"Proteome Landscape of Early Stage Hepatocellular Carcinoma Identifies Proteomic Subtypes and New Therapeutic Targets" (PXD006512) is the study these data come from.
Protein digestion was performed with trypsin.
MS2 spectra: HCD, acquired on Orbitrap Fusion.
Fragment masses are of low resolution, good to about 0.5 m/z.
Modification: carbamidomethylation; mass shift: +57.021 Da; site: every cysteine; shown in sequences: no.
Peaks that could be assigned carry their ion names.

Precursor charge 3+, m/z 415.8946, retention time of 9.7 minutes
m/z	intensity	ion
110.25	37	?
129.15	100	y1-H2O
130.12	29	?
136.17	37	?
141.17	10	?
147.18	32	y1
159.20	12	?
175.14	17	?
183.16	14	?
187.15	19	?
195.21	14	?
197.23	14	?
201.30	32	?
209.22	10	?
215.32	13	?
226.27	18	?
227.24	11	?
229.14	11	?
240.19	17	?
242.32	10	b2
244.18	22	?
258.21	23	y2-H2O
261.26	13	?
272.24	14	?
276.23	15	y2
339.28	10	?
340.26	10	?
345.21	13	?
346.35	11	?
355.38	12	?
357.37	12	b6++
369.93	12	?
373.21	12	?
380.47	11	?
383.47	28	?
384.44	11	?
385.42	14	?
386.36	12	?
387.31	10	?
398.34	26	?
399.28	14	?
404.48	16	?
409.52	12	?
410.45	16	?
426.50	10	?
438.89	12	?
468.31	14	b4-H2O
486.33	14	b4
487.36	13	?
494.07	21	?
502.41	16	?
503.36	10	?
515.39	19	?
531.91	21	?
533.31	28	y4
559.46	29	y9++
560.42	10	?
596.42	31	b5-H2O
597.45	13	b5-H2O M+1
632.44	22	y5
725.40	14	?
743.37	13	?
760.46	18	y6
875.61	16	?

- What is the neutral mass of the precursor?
  1244.662 Da = 3 × (m/z − 1.00728).

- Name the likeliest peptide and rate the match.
  KLEDKVEQEK [99%]

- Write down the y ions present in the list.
  y1, y2, y4, y5, y6 and y9.

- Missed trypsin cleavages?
  2 (after K1 and K5).

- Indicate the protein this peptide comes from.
  GTPase IMAP family member 4 (GIMAP4, Q9NUV9), residues 265 to 274.

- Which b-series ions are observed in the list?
  b2, b4 and b6.